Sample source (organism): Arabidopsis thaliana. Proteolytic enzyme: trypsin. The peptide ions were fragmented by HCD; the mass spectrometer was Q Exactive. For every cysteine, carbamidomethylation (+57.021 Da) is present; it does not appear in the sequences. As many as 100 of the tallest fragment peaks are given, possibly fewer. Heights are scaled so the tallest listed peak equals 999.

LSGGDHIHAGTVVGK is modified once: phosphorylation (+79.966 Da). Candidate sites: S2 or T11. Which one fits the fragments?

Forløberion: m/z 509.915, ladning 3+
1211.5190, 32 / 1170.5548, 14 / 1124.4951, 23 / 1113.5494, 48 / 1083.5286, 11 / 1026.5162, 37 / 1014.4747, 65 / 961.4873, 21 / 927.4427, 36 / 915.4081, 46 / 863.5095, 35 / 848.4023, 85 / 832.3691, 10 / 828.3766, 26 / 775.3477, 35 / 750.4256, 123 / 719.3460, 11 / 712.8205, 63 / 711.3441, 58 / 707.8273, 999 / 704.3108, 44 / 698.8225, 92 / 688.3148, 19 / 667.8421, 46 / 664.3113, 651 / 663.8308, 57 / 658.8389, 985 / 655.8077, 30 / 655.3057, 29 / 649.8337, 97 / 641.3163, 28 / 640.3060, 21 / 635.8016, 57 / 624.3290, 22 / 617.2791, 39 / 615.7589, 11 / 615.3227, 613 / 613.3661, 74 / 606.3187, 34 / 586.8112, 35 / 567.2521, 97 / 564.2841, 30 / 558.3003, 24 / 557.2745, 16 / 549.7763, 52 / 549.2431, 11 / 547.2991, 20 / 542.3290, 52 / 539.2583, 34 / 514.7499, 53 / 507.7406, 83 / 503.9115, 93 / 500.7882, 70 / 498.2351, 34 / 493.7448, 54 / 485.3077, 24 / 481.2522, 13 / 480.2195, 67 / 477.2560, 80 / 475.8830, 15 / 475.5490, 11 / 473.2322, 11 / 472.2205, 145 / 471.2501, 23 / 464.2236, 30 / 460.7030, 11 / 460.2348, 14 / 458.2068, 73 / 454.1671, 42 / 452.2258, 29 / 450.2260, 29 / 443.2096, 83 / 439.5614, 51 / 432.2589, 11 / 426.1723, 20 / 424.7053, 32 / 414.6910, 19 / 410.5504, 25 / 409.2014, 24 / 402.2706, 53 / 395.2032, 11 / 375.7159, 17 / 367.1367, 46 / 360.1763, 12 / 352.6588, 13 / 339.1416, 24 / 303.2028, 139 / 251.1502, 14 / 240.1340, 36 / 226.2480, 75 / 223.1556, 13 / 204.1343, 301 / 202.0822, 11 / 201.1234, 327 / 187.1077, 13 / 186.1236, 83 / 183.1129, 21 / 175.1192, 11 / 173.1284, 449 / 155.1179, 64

The site turns out to be T11: LSGGDHIHAGT[+79.9663]VVGK. There is a fit between b2 at 201.1234, b6 at 567.2521 and y13(2+) at 664.3113 and T11, and none between b2 at 201.1234, b6 at 567.2521 and y13(2+) at 664.3113 and S2.

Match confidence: 0.99
Marked peaks: 173.1284 a2, 183.1129 b2-18, 186.1236 y2-18, 187.1077 y2-17, 201.1234 b2, 202.0822 internal SGG, 204.1343 y2, 223.1556 internal HI-28, 240.1340 b3-18, 251.1502 internal HI, 303.2028 y3, 367.1367 internal GGDH, 375.7159 y8-98(2+), 402.2706 y4, 409.2014 b8(2+), 424.7053 y8(2+), 432.2589 y9-98(2+), 443.2096 y13(3+), 464.2236 b10-18(2+), 472.2205 y14(3+), 473.2322 b10(2+), 477.2560 prec-98(3+), 481.2522 y9(2+), 485.3077 y5-98, 500.7882 y10-98(2+), 503.9115 prec-18(3+), 514.7499 b11-98(2+), 539.2583 a6, 542.3290 y6-98, 549.2431 b6-18, 549.7763 y10(2+), 558.3003 y11-98(2+), 564.2841 b12-98(2+), 567.2521 b6, 586.8112 y12-98(2+), 613.3661 y7-98, 615.3227 y13-98(2+), 635.8016 y12(2+), 640.3060 y6, 655.3057 y13-18(2+), 655.8077 y13-18(2+) isotope, 658.8389 y14-98(2+), 664.3113 y13(2+), 698.8225 y14-18(2+), 707.8273 y14(2+), 711.3441 y7, 750.4256 y8-98, 848.4023 y8, 863.5095 y9-98, 927.4427 b10-18, 961.4873 y9